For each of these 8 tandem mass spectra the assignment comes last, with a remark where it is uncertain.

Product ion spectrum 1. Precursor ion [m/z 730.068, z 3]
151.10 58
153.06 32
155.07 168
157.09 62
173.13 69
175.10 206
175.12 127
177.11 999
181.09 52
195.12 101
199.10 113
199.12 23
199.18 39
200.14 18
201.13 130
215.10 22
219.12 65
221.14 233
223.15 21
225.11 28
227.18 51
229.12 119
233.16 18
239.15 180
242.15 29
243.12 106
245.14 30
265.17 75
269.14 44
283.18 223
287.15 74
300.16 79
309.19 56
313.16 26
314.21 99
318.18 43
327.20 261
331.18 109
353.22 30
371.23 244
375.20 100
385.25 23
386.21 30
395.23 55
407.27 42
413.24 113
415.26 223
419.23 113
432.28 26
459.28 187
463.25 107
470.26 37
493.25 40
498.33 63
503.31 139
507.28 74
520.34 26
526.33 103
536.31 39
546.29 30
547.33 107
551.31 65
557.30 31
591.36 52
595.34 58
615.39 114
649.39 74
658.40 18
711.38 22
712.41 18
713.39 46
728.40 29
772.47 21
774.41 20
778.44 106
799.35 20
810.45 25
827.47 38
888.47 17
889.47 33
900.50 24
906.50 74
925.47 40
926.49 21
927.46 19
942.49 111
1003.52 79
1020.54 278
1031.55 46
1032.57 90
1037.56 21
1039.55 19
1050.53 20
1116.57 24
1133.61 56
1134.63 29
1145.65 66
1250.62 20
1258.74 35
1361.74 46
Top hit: VELQSK[+43.0058]VDLLNQEIEFLK
Match probability: 0.90
Ion assignments: [(407.27, "y3"), (536.31, "y4"), (649.39, "y5"), (778.44, "y6"), (906.50, "y7"), (1020.54, "y8"), (1133.61, "y9"), (1361.74, "y11"), (229.12, "b2"), (470.26, "b4"), (557.30, "b5"), (728.40, "b6"), (827.47, "b7"), (942.49, "b8"), (888.47, "y7-H2O"), (889.47, "y7-NH3"), (1003.52, "y8-NH3"), (711.38, "b6-NH3"), (810.45, "b7-NH3"), (925.47, "b8-NH3"), (1037.56, "b9-H2O"), (201.13, "a2"), (314.21, "a3")]

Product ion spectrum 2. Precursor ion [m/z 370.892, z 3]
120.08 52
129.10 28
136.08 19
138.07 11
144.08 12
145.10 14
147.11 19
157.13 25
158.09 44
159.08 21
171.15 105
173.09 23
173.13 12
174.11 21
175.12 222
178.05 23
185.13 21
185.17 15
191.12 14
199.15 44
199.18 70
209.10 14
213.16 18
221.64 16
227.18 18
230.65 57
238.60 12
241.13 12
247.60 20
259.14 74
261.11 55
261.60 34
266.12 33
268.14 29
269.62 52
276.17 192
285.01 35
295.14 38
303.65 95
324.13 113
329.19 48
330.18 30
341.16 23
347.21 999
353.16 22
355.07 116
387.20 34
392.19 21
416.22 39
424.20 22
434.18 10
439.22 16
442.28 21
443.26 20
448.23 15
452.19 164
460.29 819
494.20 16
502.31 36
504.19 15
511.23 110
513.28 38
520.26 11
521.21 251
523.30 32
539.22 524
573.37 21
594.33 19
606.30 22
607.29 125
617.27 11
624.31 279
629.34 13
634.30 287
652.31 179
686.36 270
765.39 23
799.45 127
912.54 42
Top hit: VVLIGGK[+57.0215]PDR
Match probability: 0.40
Also possible: none of these 0.60
Ion assignments: [(175.12, "y1"), (387.20, "y3"), (629.34, "y5"), (686.36, "y6"), (799.45, "y7"), (912.54, "y8"), (199.15, "b2"), (158.09, "y1-NH3"), (171.15, "a2")]

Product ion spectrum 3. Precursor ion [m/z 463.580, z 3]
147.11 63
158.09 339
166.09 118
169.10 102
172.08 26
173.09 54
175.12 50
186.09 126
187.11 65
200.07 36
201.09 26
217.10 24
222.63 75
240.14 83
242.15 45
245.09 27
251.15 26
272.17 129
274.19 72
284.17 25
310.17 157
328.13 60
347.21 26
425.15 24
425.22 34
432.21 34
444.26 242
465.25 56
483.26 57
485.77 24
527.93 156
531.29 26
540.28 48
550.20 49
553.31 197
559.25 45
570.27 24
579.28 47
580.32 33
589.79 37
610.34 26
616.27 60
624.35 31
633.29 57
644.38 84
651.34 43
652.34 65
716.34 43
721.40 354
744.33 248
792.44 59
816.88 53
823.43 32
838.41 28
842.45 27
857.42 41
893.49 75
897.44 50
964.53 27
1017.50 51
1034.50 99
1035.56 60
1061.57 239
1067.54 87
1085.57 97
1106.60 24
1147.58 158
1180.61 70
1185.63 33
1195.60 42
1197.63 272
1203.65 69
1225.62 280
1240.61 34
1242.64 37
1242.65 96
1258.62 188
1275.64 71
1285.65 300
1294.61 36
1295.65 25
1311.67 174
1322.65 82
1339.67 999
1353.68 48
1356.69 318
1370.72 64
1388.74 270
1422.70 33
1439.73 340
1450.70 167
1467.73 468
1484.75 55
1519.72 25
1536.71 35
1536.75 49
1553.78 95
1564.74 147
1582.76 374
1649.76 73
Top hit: [+57.0215]-GAPAAATAPAPTAHK
Match probability: 0.70
Also possible: none of these 0.30
Ion assignments: [(147.11, "y1"), (284.17, "y2"), (553.31, "y5"), (624.35, "y6"), (721.40, "y7"), (792.44, "y8"), (893.49, "y9"), (964.53, "y10"), (1035.56, "y11"), (1106.60, "y12"), (1203.65, "y13"), (186.09, "b2"), (425.22, "b5"), (1242.64, "b14"), (1185.63, "y13-H2O"), (158.09, "a2"), (1388.74, "prec")]

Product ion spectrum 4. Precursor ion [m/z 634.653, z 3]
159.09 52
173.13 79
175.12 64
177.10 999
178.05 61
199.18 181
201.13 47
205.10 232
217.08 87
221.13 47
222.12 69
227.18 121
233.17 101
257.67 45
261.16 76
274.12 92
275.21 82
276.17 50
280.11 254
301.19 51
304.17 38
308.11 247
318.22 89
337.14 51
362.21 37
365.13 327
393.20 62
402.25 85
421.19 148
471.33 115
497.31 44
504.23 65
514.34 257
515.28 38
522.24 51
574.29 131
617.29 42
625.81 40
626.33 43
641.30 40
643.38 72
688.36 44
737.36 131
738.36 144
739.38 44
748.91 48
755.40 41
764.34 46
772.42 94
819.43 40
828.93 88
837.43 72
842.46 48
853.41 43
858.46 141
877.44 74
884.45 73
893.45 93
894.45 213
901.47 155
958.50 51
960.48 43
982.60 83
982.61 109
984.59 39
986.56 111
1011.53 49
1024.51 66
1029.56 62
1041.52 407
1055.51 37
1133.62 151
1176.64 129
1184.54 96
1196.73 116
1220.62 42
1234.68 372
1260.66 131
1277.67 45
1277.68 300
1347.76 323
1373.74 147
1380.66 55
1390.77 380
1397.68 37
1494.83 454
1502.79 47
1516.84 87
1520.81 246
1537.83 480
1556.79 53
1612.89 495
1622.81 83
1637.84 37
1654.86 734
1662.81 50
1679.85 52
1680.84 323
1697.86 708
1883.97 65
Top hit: GFC[+57.0215]FITFKEEEPVK[+43.0058]K
Match probability: 0.80
Also possible: GFC[+57.0215]FITFKEEEPVKK[+43.0058] 0.05
Ion assignments (top candidate): [(318.22, "y2"), (514.34, "y4"), (257.67, "y4²⁺"), (643.38, "y5"), (772.42, "y6"), (901.47, "y7"), (1029.56, "y8"), (1176.64, "y9"), (1277.67, "y10"), (1390.77, "y11"), (1537.83, "y12"), (1697.86, "y13"), (205.10, "b2"), (365.13, "b3"), (301.19, "y2-NH3"), (497.31, "y4-NH3"), (755.40, "y6-NH3"), (884.45, "y7-NH3"), (1260.66, "y10-NH3"), (1373.74, "y11-NH3"), (1520.81, "y12-NH3"), (1679.85, "y13-H2O"), (1680.84, "y13-NH3"), (177.10, "a2"), (337.14, "a3"), (362.21, "internal FIT"), (421.19, "internal C[+57.0215]FI"), (522.24, "internal C[+57.0215]FIT")]

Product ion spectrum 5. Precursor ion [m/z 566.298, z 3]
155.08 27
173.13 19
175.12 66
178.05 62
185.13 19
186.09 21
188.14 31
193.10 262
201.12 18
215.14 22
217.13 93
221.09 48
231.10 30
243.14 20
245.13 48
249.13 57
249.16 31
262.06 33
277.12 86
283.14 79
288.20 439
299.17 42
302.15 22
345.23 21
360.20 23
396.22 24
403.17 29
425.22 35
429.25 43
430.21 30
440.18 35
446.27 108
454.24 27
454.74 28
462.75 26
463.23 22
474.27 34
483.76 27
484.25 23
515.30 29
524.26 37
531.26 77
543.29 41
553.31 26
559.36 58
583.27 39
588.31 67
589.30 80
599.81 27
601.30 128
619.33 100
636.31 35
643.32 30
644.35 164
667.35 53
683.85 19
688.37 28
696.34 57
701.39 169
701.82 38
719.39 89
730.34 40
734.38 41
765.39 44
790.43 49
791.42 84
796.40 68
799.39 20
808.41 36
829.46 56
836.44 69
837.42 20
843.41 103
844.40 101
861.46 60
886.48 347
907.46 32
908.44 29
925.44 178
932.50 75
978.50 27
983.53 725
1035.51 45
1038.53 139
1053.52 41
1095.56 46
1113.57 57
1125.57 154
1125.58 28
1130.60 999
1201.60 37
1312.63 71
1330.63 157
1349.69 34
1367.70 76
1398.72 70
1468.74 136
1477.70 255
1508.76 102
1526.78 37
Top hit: [+57.0215]-LQISHEAAAC[+57.0215]ITGLR
Match probability: 0.90
Ion assignments: [(175.12, "y1"), (288.20, "y2"), (345.23, "y3"), (446.27, "y4"), (559.36, "y5"), (719.39, "y6"), (360.20, "y6²⁺"), (790.43, "y7"), (861.46, "y8"), (932.50, "y9"), (599.81, "y11²⁺"), (643.32, "y12²⁺"), (1398.72, "y13"), (1526.78, "y14"), (299.17, "b2"), (765.39, "b6"), (836.44, "b7"), (907.46, "b8"), (454.24, "b8²⁺"), (978.50, "b9"), (429.25, "y4-NH3"), (1508.76, "y14-H2O"), (619.33, "b5-NH3"), (696.34, "b13-H2O²⁺"), (454.74, "b8²⁺ isotope")]

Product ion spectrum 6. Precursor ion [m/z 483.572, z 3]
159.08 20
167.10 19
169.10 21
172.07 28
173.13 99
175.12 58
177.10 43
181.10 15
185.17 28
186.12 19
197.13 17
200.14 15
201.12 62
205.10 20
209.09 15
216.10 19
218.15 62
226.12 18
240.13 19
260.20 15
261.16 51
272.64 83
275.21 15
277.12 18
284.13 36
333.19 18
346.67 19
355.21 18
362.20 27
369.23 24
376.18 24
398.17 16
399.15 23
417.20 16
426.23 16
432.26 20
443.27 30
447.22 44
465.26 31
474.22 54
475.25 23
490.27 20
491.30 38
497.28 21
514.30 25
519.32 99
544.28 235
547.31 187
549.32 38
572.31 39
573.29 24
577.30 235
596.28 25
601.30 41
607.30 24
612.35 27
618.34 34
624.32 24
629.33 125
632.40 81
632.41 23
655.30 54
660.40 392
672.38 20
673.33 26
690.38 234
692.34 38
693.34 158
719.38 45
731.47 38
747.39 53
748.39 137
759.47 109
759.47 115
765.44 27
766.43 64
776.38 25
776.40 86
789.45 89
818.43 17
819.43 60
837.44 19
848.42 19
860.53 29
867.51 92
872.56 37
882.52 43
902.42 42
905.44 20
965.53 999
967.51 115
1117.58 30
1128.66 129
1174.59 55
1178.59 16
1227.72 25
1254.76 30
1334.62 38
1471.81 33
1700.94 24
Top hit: K[+57.0215]GTVEGFEPADNK
Match probability: 0.25
Also possible: [+57.0215]-KGTVEGFEPADNK 0.15; none of these 0.60
Ion assignments (top candidate): [(261.16, "y2"), (376.18, "y3"), (447.22, "y4"), (544.28, "y5"), (272.64, "y5²⁺"), (572.31, "b5"), (629.33, "b6"), (776.40, "b7"), (905.44, "b8"), (655.30, "y6-H2O"), (226.12, "b2-NH3")]

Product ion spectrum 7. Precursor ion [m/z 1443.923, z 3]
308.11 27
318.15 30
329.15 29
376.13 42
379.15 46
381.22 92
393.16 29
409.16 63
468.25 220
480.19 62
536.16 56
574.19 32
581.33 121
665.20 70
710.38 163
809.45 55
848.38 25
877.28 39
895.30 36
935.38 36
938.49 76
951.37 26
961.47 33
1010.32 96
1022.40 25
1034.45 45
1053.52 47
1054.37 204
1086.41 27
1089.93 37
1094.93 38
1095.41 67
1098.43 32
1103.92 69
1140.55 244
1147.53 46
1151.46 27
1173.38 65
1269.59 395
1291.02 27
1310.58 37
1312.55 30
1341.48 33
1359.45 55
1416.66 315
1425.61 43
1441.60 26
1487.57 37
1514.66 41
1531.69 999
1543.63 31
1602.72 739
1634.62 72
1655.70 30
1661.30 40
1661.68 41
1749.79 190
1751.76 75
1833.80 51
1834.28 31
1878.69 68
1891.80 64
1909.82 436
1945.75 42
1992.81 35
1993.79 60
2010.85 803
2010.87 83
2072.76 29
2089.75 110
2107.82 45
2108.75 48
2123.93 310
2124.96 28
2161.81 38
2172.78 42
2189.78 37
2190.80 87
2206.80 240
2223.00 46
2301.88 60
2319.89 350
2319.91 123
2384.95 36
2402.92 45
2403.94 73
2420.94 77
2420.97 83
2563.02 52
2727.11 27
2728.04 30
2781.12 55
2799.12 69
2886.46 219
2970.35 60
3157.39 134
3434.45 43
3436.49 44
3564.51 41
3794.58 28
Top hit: TC[+57.0215]NC[+57.0215]ETEDYGEKFDENDVITC[+57.0215]FAN[+0.9840]FESDEVELSYAK
Match probability: 0.99
Ion assignments: [(381.22, "y3"), (468.25, "y4"), (581.33, "y5"), (710.38, "y6"), (809.45, "y7"), (938.49, "y8"), (1053.52, "y9"), (1140.55, "y10"), (1269.59, "y11"), (1416.66, "y12"), (1531.69, "y13"), (1602.72, "y14"), (1749.79, "y15"), (1909.82, "y16"), (2010.87, "y17"), (3157.39, "y27"), (3564.51, "y30"), (376.13, "b3"), (536.16, "b4"), (665.20, "b5"), (895.30, "b7"), (1010.32, "b8"), (1173.38, "b9"), (1359.45, "b11"), (1634.62, "b13"), (1878.69, "b15"), (1054.37, "b17²⁺"), (1103.92, "b18²⁺"), (2319.91, "b19"), (2728.04, "b22"), (2799.12, "b23"), (1514.66, "y13-NH3"), (1891.80, "y16-H2O"), (877.28, "b7-H2O"), (2089.75, "b17-H2O"), (2189.78, "b18-NH3"), (1095.41, "b18-NH3²⁺"), (1151.46, "b19-H2O²⁺"), (2403.94, "b20-NH3"), (308.11, "internal C[+57.0215]F"), (329.15, "internal NDV"), (379.15, "internal C[+57.0215]FA"), (409.16, "internal TC[+57.0215]F"), (480.19, "internal TC[+57.0215]FA"), (2190.80, "b18-NH3 isotope")]

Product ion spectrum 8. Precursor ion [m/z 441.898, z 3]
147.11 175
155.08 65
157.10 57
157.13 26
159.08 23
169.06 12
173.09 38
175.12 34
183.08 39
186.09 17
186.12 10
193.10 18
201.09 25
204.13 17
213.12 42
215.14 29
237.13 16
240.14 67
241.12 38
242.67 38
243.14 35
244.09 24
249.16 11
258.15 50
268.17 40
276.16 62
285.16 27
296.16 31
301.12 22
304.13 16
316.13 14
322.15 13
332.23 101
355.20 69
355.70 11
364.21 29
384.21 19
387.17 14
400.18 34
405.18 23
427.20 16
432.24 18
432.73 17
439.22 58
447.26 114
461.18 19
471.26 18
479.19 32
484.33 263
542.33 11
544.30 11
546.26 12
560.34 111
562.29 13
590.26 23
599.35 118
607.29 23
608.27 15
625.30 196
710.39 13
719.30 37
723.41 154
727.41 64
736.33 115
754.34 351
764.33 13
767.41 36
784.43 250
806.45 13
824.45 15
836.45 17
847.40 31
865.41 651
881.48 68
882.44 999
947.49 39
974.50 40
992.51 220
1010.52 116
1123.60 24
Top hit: EAIEGTYIDK[+57.0215]K
Match probability: 0.65
Also possible: EAIEGTYIDKK[+57.0215] 0.10; none of these 0.25
Ion assignments (top candidate): [(147.11, "y1"), (332.23, "y2"), (447.26, "y3"), (560.34, "y4"), (723.41, "y5"), (824.45, "y6"), (881.48, "y7"), (1010.52, "y8"), (1123.60, "y9"), (201.09, "b2"), (542.33, "y4-H2O"), (806.45, "y6-H2O"), (432.24, "y7-H2O²⁺"), (432.73, "y7-NH3²⁺"), (992.51, "y8-H2O"), (183.08, "b2-H2O"), (296.16, "b3-H2O"), (173.09, "a2")]

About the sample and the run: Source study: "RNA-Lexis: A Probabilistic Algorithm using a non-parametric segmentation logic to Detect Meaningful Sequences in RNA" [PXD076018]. The material is from Homo sapiens. Digested with trypsin. Data acquired on Orbitrap Exploris 480. The peak lists were processed by MaxQuant, which moves fragments of known charge to their 1+ m/z.